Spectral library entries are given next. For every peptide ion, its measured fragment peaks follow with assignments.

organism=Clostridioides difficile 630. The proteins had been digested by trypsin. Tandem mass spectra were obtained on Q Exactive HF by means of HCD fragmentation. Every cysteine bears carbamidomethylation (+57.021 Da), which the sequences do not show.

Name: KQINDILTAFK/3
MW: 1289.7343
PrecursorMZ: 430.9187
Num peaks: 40
120.081 28 b2-H2O 2+
129.103 40 y1-H2O
130.087 16 y1-NH3
145.097 8 TA-CO internal
147.113 33 y1
173.093 9 TA internal
187.145 3 LT-CO internal
191.118 3
197.129 18 LT-H2O internal
201.123 7
208.953 31
210.950 17
215.140 8 LT internal
230.077 3 ND internal
239.150 8 b2-H2O
240.135 8 b2-NH3
242.150 6 QI internal
257.162 7 b2
268.166 26
276.171 8 y2-H2O
294.182 56 y2
320.920 7
334.192 4
343.162 9 IND internal
344.979 4
359.028 3
361.028 24
365.219 29 y3
370.246 17 b3
405.250 6
454.193 6
466.267 58 y4
471.221 9 QIND internal
561.343 14 y5-H2O
579.351 67 y5
581.307 7 b5-H2O
582.289 18 b5-NH3
599.315 100 b5
695.377 10 b6-NH3
712.397 21 b6
Certainty: confident

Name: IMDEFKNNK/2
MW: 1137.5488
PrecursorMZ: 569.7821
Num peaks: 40
104.053 11 immonium M
124.112 5
129.103 69 y1-H2O
130.086 28 y1-NH3
136.076 76
147.113 47 y1
155.117 10
169.134 100
201.124 15
210.104 18
217.137 97 a2
226.118 5
245.076 13 DE internal
245.131 12 b2
247.074 10 MD internal
261.086 9
261.154 5 y2
276.170 11 FK internal
310.176 12
358.169 5 y3-NH3
360.157 5 b3
375.199 29 y3
376.116 9 MDE internal
381.200 8 y6-H2O 2+
392.144 5 DEF internal
447.719 15 y7 2+
486.262 5 y4-NH3
503.292 14 y4
513.239 22 y8 2+
633.333 5 y5-NH3
634.285 10
650.365 24 y5
761.397 5 y6-H2O
779.406 19 y6
877.413 18 y7-NH3
878.405 9 b7
894.432 71 y7
910.479 8
1008.447 4 y8-NH3
1025.475 35 y8
Certainty: confident

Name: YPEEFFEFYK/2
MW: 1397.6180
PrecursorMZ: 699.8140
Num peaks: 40
120.081 47 immonium F
129.103 20 y1-H2O
130.087 21 y1-NH3
136.076 100 immonium Y
147.044 8
147.113 28 y1
188.070 7
199.108 33 PE-CO internal
227.103 36 PE internal
233.129 22 a2
254.150 4
261.124 11 b2
268.165 7
277.118 15 EF internal
283.144 4
286.176 7
287.171 8
305.971 4
310.177 27 y2
315.166 13
356.146 23 PEE internal
390.168 4 b3
406.167 7
414.235 11
424.187 17 EFF internal
457.243 20 y3
497.272 9
503.217 13 PEEF internal
568.301 10
582.325 8
586.287 12 y4
618.284 27 y9 2+
733.355 15 y5
779.323 10 PEEFFE internal
880.424 25 y6
895.453 7
1009.467 33 y7
1120.500 7 y8-H2O
1138.510 40 y8
1235.563 13 y9
Certainty: confident

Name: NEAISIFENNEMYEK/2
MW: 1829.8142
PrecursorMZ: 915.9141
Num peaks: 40
102.056 3 immonium E
120.082 3 immonium F
130.087 6 y1-NH3
147.113 5 y1
157.135 3
173.129 3 IS-CO internal
199.072 3
201.124 5 IS internal
210.237 8
216.098 17 a2
226.082 11 b2-H2O
227.066 8 b2-NH3
244.093 100 b2
256.092 3
258.145 5 y2-H2O
272.160 3 AIS internal
297.120 7 b3-H2O
298.104 8 b3-NH3
315.130 97 b3
326.136 7
384.150 5
426.200 6
428.216 7 b4
439.219 18 y3
480.213 6
497.235 15 b5-H2O
570.256 11 y4
699.301 7 y5
813.348 7 y6
910.368 3 y7-NH3
927.381 9 y7
1056.432 12 y8
1203.499 27 y9
1295.610 9
1316.583 6 y10
1317.594 7 y10 13C
1403.623 19 y11
1404.620 23 y11 13C
1516.694 3 y12
1517.699 5
Certainty: confident

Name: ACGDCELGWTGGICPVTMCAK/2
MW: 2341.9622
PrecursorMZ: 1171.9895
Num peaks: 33
100.950 8
116.770 8
129.103 9 y1-H2O
130.088 12 y1-NH3
133.043 13 immonium C(cam)
209.304 9
211.831 15
218.150 9 y2
221.622 8
232.076 11 b2
290.082 16 CE internal
305.976 11
333.088 47 CGD internal
378.181 63 y3
404.124 14 b4
488.154 11
509.223 45 y4
610.272 100 y5
622.163 10
806.402 87 y7
856.987 9
863.303 16 b8
947.337 11
966.420 59 y8
1021.386 11
1066.722 11
1091.527 10
1193.544 56 y11
1294.601 71 y12
1481.683 12
1537.693 16 y14
1538.670 32
1650.787 10 y15
Certainty: confident